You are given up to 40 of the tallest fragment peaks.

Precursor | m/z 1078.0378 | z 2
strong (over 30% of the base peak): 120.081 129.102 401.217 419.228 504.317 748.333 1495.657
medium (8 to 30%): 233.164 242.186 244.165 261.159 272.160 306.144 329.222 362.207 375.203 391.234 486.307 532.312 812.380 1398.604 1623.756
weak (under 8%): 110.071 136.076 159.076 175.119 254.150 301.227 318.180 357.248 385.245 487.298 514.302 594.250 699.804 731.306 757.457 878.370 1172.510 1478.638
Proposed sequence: FLTGIKPPEFFFHC(+57.02)MAGR
ID confidence: 0.99
Modified residues: carbamidomethylation on C14
Molecular formula: C102H147N25O23S2
Precursor mass error: +3.1 ppm
Intensity explained: 75%
Protein match: DNA-directed RNA polymerase I subunit RPA1 (POLR1A, O95602)
Residues: 955-972
Taxon: Homo sapiens
Precursor neutral mass: 2154.061 Da
Assigned peaks: 110.071 [imm H] | 120.081 [imm F] | 159.076 [int TG] | 175.119 [y1] | 233.164 [a2] | 242.186 [int IK] | 254.150 [int LTG-H2O] | 261.159 [b2] | 272.160 [int LTG] | 362.207 [b3] | 385.245 [int LTGI] | 391.234 [a4] | 401.217 [b4-H2O] | 419.228 [b4] | 504.317 [a5] | 514.302 [b5-H2O] | 532.312 [b5] | 594.250 [y5] | 699.804 [y11++] | 731.306 [y6] | 748.333 [y12++] | 757.457 [b7] | 812.380 [y13++] | 878.370 [y7] | 1172.510 [y9] | 1398.604 [y11] | 1478.638 [y12-NH3] | 1495.657 [y12] | 1623.756 [y13]

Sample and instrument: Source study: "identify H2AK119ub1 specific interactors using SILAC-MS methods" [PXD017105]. Material from Homo sapiens was analysed. The sample: strain: HEK293T; material: nuclear extract pull-down; extract: mononucleosome pull-down, in-gel digest; bait: H2AK119ub1 mononucleosome and unmodified H2A mononucleosome mixed. The enzyme used for digestion was trypsin. MS instrument: Q Exactive | fragmentation: HCD.